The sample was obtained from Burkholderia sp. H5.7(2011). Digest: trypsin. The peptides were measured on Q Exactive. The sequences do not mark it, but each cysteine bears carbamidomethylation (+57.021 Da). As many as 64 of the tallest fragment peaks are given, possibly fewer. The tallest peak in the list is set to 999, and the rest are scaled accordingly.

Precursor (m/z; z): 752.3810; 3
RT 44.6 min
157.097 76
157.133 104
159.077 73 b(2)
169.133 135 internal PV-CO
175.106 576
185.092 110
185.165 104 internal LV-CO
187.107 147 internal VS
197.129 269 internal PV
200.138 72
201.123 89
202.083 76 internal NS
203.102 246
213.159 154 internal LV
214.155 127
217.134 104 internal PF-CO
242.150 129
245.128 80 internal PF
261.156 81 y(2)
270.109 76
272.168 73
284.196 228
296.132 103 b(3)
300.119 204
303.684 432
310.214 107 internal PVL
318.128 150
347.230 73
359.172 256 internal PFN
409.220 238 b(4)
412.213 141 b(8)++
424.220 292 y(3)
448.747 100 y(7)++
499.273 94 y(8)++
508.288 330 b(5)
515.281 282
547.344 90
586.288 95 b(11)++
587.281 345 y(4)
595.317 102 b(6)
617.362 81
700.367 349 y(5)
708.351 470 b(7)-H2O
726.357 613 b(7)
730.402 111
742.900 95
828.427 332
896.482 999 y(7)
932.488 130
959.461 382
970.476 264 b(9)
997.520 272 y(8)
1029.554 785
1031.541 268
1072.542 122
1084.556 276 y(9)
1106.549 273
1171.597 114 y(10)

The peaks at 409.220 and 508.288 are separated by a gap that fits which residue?
Observed difference: 99.068. Matching residue: valine (V). Residue mass: 99.068.

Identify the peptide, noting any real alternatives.
TGHLVSMPFNSSTPVLYYNK
Confidence: fairly high, 85%
Next best: TGHLVAM(ox)PFNSSTPVLYYNK - very low, 10%
More than one peptide fits the precursor and some of the fragments.

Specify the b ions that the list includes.
b2, b3, b4, b5, b6, b7, b8, b9 and b11.